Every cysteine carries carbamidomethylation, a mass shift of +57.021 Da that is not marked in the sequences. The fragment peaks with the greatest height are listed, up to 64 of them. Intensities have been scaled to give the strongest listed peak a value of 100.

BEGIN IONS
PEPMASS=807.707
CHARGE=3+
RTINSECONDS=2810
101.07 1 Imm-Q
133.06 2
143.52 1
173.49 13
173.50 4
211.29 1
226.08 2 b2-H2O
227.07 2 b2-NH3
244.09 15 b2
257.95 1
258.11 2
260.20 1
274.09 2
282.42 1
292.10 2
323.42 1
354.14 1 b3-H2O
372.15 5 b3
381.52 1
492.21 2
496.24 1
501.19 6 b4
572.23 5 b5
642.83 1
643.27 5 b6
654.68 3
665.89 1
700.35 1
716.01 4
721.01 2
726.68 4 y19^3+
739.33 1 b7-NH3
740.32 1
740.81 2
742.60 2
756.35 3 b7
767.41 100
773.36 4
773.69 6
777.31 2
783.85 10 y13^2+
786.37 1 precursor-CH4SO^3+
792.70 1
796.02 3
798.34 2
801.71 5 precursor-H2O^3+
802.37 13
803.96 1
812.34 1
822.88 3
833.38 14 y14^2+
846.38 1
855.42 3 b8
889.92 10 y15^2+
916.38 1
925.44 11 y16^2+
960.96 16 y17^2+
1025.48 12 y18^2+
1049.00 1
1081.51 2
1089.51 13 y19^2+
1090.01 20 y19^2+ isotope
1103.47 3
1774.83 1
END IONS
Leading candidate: DQQEAALVDM(ox)VNDGVEDLRCK
ID confidence: 90%
PTMs: oxidation on M10
Theoretical neutral mass: 2420.0948 Da
Explained intensity: 46%
Measured neutral mass: 2420.099 Da

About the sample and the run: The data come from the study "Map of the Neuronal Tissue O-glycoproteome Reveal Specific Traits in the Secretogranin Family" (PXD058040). The sample derives from Homo sapiens. Sample conditions: strain: SH-SY5Y; material: conditioned culture medium (secretome); genotype: wild type; medium: serum-free RPMI. Proteolysis was carried out with trypsin. Which instrument and fragmentation? Orbitrap Fusion and HCD.